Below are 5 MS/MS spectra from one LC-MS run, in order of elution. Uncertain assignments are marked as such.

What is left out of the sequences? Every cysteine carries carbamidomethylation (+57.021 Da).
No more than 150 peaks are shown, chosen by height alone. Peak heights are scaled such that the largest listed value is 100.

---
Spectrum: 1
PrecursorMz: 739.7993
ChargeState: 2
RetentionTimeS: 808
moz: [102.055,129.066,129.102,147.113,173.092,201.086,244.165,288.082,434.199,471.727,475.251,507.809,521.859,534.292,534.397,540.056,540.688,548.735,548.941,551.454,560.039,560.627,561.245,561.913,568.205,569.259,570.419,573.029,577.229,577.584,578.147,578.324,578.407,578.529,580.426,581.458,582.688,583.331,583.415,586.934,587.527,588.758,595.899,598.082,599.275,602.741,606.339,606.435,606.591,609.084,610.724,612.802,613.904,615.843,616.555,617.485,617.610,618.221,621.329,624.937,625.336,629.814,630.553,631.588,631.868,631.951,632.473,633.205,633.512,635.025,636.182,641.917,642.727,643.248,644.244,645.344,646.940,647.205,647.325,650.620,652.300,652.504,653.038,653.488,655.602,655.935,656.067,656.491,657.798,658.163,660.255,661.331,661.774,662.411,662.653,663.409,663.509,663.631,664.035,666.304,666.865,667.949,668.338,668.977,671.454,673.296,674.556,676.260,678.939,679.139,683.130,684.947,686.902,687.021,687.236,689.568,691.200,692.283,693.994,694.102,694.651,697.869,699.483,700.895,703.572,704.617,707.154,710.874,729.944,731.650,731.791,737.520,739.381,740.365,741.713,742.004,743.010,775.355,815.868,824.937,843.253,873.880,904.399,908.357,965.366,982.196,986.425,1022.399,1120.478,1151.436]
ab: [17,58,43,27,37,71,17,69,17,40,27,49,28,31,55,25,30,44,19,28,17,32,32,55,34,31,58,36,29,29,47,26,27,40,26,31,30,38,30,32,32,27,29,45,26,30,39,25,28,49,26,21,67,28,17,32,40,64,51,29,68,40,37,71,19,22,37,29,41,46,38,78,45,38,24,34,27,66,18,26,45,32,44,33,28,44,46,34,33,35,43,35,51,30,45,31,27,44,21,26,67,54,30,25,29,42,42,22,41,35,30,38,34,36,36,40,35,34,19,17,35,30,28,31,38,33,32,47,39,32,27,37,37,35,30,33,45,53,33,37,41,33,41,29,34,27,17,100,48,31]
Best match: GDDASEEGQN[+0.9840]GSSPK [0.50]
Fragment ions:
147.113: y1
244.165: y2
475.251: y5
775.355: y8
904.399: y9
1120.478: y11
288.082: b3
129.102: y1-H2O
102.055: E immonium

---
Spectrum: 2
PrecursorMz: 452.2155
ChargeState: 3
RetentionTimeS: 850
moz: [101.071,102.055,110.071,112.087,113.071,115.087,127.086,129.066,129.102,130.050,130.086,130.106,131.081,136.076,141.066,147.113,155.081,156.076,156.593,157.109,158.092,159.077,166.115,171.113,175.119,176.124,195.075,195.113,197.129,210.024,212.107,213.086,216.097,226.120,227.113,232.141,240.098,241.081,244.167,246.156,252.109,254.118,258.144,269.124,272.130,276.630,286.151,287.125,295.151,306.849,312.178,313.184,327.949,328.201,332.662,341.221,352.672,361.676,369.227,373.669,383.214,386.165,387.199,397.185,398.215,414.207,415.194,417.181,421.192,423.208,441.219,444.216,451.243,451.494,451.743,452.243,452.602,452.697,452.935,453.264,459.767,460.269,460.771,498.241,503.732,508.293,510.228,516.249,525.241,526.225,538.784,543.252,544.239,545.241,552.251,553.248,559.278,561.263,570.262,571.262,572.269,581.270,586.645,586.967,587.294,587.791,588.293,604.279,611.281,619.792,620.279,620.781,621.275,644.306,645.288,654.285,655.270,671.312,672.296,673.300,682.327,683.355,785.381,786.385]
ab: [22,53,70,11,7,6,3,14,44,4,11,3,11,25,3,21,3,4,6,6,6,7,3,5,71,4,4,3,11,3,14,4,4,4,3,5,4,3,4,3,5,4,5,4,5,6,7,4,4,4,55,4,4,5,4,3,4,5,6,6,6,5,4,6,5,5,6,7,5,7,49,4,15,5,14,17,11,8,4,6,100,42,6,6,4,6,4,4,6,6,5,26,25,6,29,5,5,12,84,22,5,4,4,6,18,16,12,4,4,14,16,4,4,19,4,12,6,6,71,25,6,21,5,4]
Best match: EREQQ[+0.9840]IEEHR [0.85]
Calculated mass: 1353.6273 Da
Explained intensity: 48%
Fragment ions:
175.119: y1
312.178: y2
156.593: y2 2+
441.219: y3
570.262: y4
286.151: b2
415.194: b3
543.252: b4
272.130: b4 2+
672.296: b5
785.381: b6
157.109: y1-H2O
158.092: y1-NH3
295.151: y2-NH3
423.208: y3-H2O
212.107: y3-H2O 2+
552.251: y4-H2O
276.630: y4-H2O 2+
269.124: b2-NH3
397.185: b3-H2O
525.241: b4-H2O
526.225: b4-NH3
654.285: b5-H2O
655.270: b5-NH3
102.055: a1
387.199: a3
414.207: internal-REQ
101.071: Q immonium
110.071: H immonium
112.087: R-NH3 immonium
176.124: y1 13C
313.184: y2 13C
571.262: y4 13C
572.269: y4 13C2
673.300: b5 13C
786.385: b6 13C

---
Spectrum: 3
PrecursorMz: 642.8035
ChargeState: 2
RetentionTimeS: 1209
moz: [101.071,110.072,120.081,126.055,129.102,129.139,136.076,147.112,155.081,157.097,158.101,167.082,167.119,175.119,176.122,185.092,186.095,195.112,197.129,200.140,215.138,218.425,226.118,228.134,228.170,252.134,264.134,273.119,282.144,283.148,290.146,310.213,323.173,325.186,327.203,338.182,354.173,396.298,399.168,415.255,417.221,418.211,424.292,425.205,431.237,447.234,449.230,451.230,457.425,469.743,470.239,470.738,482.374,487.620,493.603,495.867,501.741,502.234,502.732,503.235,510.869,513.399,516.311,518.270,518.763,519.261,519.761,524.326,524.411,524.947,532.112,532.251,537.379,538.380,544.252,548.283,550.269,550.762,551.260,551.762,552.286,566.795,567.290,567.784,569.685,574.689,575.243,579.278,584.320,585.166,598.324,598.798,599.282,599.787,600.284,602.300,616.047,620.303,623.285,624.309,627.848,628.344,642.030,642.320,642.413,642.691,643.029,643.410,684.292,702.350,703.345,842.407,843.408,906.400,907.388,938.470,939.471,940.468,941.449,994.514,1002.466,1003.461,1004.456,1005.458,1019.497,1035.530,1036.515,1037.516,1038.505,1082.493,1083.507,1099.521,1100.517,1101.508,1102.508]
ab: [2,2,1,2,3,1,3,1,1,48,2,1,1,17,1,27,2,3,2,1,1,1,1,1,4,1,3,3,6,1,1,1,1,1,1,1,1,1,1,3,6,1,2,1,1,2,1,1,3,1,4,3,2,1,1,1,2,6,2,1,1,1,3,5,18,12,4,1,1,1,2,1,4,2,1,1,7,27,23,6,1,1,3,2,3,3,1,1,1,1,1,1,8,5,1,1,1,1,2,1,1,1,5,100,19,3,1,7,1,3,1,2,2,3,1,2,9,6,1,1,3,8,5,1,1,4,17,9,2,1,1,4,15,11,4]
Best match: SPPPGM[+15.9949]GLNQN[+0.9840]R [0.75] or SPPPGM[+15.9949]GLN[+0.9840]QNR [0.20]
Positional isomers that this scan does not fully resolve.
Fragment ions (top candidate):
175.119: y1
290.146: y2
418.211: y3
532.251: y4
702.350: y6
425.205: y7 2+
906.400: y8
1003.461: y9
502.234: y9 2+
1100.517: y10
550.762: y10 2+
599.282: y11 2+
185.092: b2
282.144: b3
273.119: y2-NH3
842.407: y8-CH4SO
1036.515: y10-CH4SO
518.763: y10-CH4SO 2+
567.290: y11-CH4SO 2+
167.082: b2-H2O
264.134: b3-H2O
157.097: a2
155.081: internal-PG
167.119: internal-PP-CO
195.112: internal-PP
200.140: internal-LN-CO
228.134: internal-LN
252.134: internal-PPG
399.168: internal-PPGM[+15.9949]
101.071: Q immonium
158.101: a2 13C
176.122: y1 13C
186.095: b2 13C
283.148: b3 13C
502.732: y9 2+ 13C
503.235: y9 2+ 13C2
519.261: y10-CH4SO 2+ 13C
519.761: y10-CH4SO 2+ 13C2
551.260: y10 2+ 13C
551.762: y10 2+ 13C2
599.787: y11 2+ 13C
600.284: y11 2+ 13C2
843.408: y8-CH4SO 13C
1004.456: y9 13C
1005.458: y9 13C2
1037.516: y10-CH4SO 13C

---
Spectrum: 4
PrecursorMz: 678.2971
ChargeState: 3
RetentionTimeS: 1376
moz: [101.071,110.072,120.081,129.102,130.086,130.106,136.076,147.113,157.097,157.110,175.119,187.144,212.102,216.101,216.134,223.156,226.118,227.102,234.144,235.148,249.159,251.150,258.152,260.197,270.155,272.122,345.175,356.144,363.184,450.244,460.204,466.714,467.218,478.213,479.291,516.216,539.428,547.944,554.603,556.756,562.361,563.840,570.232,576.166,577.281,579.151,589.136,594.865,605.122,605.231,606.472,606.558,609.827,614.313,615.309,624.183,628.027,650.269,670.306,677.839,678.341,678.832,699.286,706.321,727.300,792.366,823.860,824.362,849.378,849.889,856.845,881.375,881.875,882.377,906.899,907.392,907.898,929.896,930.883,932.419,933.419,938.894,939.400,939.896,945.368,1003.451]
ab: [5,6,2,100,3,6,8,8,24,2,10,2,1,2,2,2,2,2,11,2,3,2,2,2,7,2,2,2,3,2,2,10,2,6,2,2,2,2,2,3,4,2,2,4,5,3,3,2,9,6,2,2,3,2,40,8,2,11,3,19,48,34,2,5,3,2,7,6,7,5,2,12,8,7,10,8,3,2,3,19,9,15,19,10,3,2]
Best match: GVDN[+0.9840]GRAPDM[+15.9949]APEEVDESK [0.90]
Calculated mass: 2031.8691 Da
Explained intensity: 52%
Fragment ions:
147.113: y1
234.144: y2
363.184: y3
478.213: y4
577.281: y5
706.321: y6
932.419: y8
466.714: y8 2+
1003.451: y9
823.860: y15 2+
881.375: y16 2+
938.894: y17 2+
157.097: b2
272.122: b3
130.086: y1-NH3
216.134: y2-H2O
345.175: y3-H2O
460.204: y4-H2O
849.378: y16-CH4SO 2+
906.899: y17-CH4SO 2+
929.896: y17-H2O 2+
129.102: a2
227.102: internal-PE
356.144: internal-PEE
130.106: a2 13C
235.148: y2 13C
467.218: y8 2+ 13C
824.362: y15 2+ 13C
881.875: y16 2+ 13C
882.377: y16 2+ 13C2
933.419: y8 13C
939.400: y17 2+ 13C
939.896: y17 2+ 13C2

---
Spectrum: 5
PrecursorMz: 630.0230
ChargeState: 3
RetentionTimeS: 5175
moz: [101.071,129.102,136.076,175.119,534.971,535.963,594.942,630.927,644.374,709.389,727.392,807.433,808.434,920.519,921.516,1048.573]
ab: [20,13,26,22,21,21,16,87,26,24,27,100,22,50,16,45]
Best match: QVLSDLAIQIYQ[+0.9840]QLVR [0.20] or QVLSDLAIQIYQQ[+0.9840]LVR [0.20]
Positional isomers that this scan does not fully resolve.
Fragment ions (top candidate):
175.119: y1
644.374: y5
807.433: y6
920.519: y7
1048.573: y8
727.392: b7
709.389: b7-H2O
101.071: a1
136.076: Y immonium
808.434: y6 13C
921.516: y7 13C

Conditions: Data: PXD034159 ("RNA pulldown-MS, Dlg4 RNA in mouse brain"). In terms of species, the sample is from Mus musculus. Experimental condition: material: brain lysate; extract: RNA pulldown eluate (biotin elution). Digest: trypsin. Instrument = Q Exactive HF.